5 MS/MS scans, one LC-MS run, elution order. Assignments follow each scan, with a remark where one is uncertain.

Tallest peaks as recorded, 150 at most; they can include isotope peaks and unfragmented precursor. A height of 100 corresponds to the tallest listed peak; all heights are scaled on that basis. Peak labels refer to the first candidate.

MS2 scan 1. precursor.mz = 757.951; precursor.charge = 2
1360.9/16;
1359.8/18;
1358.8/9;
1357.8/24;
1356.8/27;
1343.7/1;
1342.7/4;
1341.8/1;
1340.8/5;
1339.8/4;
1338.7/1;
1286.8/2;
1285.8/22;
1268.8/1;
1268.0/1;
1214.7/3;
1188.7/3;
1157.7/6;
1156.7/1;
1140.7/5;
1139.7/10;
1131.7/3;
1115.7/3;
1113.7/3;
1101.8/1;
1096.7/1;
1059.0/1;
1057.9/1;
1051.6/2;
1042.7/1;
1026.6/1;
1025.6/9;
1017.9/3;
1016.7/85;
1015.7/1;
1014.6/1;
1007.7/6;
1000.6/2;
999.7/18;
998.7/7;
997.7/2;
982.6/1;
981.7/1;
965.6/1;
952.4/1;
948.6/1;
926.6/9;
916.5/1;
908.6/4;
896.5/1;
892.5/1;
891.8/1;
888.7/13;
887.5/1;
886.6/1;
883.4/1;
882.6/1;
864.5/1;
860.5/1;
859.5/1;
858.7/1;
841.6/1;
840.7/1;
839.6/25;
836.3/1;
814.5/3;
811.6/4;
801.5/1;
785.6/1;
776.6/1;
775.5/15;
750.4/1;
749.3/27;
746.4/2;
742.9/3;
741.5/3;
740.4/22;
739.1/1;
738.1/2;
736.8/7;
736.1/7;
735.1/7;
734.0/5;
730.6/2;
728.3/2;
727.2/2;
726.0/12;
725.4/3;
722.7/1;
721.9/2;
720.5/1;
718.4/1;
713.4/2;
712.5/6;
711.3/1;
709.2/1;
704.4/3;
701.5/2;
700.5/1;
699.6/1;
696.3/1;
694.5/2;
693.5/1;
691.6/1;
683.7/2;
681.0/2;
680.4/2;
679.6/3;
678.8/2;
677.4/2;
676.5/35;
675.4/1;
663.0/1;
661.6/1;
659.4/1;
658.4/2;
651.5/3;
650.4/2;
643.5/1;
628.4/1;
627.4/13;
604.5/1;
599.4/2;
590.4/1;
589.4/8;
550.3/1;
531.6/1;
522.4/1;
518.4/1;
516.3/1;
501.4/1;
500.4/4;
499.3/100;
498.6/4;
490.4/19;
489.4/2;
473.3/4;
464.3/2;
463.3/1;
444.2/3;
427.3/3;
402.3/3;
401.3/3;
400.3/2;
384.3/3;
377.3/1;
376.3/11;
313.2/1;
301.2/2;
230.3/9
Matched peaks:
376.3  y(1)+
377.3  y(1)+ 13C
384.3  b(2)+
473.3  y(2)-NH3+
490.4  y(2)+
499.3  b(3)+
500.4  b(3)+ 13C
589.4  y(3)+
590.4  y(3)+ 13C
627.4  b(4)+
628.4  b(4)+ 13C
676.5  y(4)+
677.4  y(4)+ 13C
712.5  a(5)+
740.4  b(5)+
741.5  b(5)+ 13C
749.3  prec-H2O++
775.5  y(5)+
776.6  y(5)+ 13C
811.6  a(6)+
839.6  b(6)+
840.7  b(6)+ 13C
888.7  y(6)+
908.6  b(7)-H2O+
926.6  b(7)+
998.7  y(7)-H2O+
999.7  y(7)-NH3+
1000.6  y(7)-NH3+ 13C
1007.7  b(8)-H2O+
1016.7  y(7)+
1017.9  y(7)+ 13C
1025.6  b(8)+
1026.6  b(8)+ 13C
1113.7  y(8)-H2O+
1131.7  y(8)+
1139.7  b(9)+
1140.7  b(9)+ 13C
1188.7  y(9)+
Candidate: (+229.16)-PGDQLVSVNK(+229.16) (very strong)
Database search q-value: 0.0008
Source protein: Syntaxin-binding protein 4 (STXBP4, Q6ZWJ1)
Neutral mass: 1513.887 Da

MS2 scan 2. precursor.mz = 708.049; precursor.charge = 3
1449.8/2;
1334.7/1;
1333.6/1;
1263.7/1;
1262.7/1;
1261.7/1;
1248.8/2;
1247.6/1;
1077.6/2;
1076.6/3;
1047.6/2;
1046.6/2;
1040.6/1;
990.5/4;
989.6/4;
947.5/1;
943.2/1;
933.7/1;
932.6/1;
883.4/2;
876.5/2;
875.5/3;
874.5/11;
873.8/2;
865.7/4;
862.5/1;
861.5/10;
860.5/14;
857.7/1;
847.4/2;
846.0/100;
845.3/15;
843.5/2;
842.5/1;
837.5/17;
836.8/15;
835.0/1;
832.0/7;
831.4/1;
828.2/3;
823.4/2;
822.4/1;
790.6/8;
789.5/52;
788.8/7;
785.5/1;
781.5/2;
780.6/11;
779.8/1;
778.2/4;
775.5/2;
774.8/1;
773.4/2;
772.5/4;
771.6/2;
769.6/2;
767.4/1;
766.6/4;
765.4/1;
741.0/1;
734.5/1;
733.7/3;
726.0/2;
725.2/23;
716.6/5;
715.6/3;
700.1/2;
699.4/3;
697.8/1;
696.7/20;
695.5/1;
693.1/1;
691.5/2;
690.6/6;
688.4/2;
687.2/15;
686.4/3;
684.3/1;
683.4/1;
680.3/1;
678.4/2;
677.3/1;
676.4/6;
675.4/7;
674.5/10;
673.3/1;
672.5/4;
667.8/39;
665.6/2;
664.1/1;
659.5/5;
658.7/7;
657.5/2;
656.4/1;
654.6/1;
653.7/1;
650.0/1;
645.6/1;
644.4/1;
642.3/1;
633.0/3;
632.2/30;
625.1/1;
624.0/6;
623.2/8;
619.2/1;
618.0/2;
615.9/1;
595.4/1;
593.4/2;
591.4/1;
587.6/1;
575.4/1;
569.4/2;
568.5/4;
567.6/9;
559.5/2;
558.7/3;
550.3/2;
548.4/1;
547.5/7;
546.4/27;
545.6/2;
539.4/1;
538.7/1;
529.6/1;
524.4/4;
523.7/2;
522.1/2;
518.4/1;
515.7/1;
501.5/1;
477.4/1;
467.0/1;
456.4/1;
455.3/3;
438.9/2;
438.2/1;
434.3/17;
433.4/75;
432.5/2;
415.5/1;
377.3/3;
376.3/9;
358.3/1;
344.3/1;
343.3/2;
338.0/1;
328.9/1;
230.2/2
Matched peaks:
376.3  y(1)+
377.3  y(1)+ 13C
433.4  y(2)+
434.3  y(2)+ 13C
455.3  b(2)+
456.4  b(2)+ 13C
546.4  y(3)+
547.5  y(3)+ 13C
567.6  b(8)++
568.5  b(3)+
569.4  b(3)+ 13C
623.2  b(9)-H2O++ or b(9)-NH3++
632.2  b(9)++
657.5  y(4)-NH3+
667.8  b(10)++
674.5  y(4)+
715.6  b(4)+
725.2  b(11)++
771.6  y(5)-H2O+
772.5  y(5)-NH3+
773.4  y(5)-NH3+ 13C
788.8  b(12)++
789.5  y(5)+
790.6  y(5)+ 13C
836.8  b(13)-H2O++ or b(13)-NH3++
845.3  b(13)++
860.5  y(6)+
989.6  y(7)+
1076.6  y(8)+
1077.6  y(8)+ 13C
Candidate: K(+229.16)PLFC(+57.02)GNSEADQLGK(+229.16) (strong) or (+229.16)-KPLFC(+57.02)GNSEADQLGK(+229.16) (very weak)
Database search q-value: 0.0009
Source protein: Cyclin-dependent kinase 4 (CDK4, P11802)
Neutral mass: 2121.125 Da

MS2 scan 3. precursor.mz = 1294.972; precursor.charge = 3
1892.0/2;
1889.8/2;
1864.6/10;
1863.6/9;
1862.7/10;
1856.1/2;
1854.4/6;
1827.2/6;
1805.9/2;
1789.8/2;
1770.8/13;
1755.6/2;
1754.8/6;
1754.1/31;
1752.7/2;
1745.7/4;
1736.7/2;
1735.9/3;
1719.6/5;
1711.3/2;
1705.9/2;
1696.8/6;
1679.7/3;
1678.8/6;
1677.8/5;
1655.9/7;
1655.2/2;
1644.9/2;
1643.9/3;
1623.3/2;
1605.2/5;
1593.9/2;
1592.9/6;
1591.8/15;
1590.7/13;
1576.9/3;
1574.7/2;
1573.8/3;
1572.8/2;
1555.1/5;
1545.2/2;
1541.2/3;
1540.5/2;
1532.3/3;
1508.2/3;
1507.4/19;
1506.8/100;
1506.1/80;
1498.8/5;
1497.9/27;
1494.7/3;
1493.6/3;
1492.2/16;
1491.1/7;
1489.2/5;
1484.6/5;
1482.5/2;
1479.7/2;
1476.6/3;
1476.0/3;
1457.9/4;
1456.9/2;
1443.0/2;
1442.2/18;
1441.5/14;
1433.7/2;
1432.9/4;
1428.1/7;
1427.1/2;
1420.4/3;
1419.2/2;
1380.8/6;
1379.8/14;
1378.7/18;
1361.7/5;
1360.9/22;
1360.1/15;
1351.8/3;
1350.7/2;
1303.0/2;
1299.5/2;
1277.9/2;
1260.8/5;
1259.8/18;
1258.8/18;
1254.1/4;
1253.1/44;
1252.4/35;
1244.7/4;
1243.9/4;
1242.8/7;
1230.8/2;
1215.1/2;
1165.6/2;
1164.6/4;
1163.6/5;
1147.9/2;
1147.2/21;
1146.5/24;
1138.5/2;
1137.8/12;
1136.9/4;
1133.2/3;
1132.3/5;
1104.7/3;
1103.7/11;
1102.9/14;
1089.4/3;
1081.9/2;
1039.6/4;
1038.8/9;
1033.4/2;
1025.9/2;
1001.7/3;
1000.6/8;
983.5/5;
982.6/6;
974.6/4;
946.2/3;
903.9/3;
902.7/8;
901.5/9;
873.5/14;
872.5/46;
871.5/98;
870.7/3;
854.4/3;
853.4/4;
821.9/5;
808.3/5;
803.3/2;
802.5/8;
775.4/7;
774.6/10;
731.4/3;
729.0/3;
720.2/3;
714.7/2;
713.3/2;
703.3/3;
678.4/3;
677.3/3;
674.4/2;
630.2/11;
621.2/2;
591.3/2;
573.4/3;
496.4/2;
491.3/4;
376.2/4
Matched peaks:
376.2  y(1)+
491.3  y(2)+
573.4  b(3)+
630.2  b(8)++
674.4  b(4)+
677.3  y(4)+
731.4  b(5)+
774.6  y(5)+
802.5  b(6)+
803.3  b(6)+ 13C
871.5  y(6)+
872.5  y(6)+ 13C
901.5  b(7)+
982.6  y(7)-H2O+
1000.6  y(7)+
1001.7  y(7)+ 13C
1038.8  b(16)++
1102.9  b(17)++
1146.5  b(18)++ or y(8)-NH3+
1147.2  y(28)+++
1163.6  y(8)+
1164.6  y(8)+ 13C
1252.4  b(20)++
1258.8  b(8)+
1360.1  b(22)++
1494.7  y(11)+
1506.1  b(24)++
1573.8  y(12)-H2O+
1591.8  y(12)+
1592.9  y(12)+ 13C
1678.8  y(13)+
1679.7  y(13)+ 13C
1754.1  b(29)++
Candidate: (+229.16)-ITETGAVK(+229.16)PTGEC(+57.02)SGEQSPDTN(+0.98)YEPPGEDK(+229.16) via the M+1 peak (weak) or (+229.16)-ITETGAVK(+229.16)PTGEC(+57.02)SGEQ(+0.98)SPDTNYEPPGEDK(+229.16) via the M+1 peak (very weak)
Source protein: Centromere protein F (CENPF, P49454)
Neutral mass: 3881.894 Da (M+1 peak)

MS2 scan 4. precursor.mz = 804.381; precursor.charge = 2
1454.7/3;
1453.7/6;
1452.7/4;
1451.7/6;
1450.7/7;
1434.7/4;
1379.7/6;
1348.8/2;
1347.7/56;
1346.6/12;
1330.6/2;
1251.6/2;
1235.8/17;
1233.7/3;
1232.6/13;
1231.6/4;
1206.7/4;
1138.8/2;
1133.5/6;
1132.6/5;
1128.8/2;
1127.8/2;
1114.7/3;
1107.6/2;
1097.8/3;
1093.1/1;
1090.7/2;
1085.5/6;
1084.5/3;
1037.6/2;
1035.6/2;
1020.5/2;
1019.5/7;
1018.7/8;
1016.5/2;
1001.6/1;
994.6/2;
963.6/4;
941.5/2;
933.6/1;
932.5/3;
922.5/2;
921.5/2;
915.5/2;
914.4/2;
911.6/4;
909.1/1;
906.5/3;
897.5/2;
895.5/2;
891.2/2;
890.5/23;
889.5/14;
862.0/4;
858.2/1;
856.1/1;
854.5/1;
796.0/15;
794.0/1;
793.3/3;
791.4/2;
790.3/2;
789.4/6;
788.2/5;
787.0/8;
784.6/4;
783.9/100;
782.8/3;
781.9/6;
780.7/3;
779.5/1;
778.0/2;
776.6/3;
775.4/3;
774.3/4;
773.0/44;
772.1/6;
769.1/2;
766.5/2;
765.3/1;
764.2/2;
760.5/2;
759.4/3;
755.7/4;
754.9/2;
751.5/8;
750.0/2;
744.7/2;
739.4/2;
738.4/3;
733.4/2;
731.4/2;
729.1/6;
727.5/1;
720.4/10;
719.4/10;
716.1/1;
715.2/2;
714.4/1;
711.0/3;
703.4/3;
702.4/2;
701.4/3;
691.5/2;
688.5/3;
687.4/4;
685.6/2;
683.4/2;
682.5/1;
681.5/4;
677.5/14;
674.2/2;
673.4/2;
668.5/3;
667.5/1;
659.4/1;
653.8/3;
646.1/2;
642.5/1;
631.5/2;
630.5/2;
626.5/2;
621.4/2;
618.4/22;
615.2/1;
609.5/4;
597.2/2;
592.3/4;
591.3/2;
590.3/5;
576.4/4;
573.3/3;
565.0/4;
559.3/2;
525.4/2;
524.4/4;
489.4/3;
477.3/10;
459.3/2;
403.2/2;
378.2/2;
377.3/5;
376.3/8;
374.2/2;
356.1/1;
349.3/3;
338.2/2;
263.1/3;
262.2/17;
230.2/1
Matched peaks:
262.2  y(2)+
349.3  a(1)+
524.4  b(2)+
573.3  y(5)-NH3+
590.3  y(5)+
591.3  y(5)+ 13C
687.4  b(3)+
701.4  y(6)-H2O+
719.4  y(6)+
889.5  b(5)+
921.5  y(8)+
922.5  y(8)+ 13C
1084.5  y(9)+
1132.6  b(7)+
1346.6  b(9)+
Candidate: (+229.16)-FFYSDQ(+0.98)NVDSR (strong)
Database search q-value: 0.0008
Neutral mass: 1606.747 Da

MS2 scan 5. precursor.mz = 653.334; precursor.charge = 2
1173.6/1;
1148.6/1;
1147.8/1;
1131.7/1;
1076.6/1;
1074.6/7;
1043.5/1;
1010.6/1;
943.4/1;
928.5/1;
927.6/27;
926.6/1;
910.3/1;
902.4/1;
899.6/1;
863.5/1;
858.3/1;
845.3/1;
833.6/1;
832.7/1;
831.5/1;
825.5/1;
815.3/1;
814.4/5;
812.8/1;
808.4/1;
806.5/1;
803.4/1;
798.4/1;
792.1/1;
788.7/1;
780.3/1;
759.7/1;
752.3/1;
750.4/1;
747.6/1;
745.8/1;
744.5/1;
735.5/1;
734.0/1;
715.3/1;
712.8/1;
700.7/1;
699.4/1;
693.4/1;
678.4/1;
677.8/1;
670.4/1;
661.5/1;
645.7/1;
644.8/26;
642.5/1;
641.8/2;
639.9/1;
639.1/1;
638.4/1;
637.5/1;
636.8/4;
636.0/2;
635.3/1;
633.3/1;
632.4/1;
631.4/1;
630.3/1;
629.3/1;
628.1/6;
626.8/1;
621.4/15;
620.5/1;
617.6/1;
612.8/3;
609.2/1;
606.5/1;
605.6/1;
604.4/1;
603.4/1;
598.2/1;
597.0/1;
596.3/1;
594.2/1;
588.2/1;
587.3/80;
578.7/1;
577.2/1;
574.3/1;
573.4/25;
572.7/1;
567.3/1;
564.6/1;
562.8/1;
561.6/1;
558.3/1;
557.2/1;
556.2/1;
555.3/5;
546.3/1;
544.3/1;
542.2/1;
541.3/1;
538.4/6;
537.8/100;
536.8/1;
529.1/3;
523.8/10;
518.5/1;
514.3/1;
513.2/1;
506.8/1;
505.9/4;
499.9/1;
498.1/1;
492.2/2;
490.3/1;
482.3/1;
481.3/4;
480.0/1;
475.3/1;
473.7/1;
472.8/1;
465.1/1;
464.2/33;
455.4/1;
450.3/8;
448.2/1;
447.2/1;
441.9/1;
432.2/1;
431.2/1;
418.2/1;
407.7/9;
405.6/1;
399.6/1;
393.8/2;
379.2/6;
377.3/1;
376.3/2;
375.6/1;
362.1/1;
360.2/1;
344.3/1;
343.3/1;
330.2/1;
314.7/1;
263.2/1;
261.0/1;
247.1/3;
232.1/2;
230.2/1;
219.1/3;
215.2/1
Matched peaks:
379.2  y(3)+
407.7  b(4)++
464.2  b(2)-NH3+ or b(5)++
481.3  b(2)+
482.3  b(2)+ 13C
537.8  b(6)++
587.3  b(7)++
814.4  b(4)+
815.3  b(4)+ 13C
927.6  b(5)+
928.5  b(5)+ 13C
1074.6  b(6)+
Candidate: (+229.16)-NHM(+15.99)WIFVN (very strong)
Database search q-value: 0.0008
Source protein: DNA topoisomerase 2-alpha (TOP2A, P11388)
Neutral mass: 1304.653 Da

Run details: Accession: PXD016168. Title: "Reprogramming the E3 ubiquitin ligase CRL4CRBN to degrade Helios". Biological source: Homo sapiens. Protease: trypsin. Instrument: Orbitrap Fusion Lumos (fragmentation by CID). MS2 resolution: low (0.5 m/z tolerance).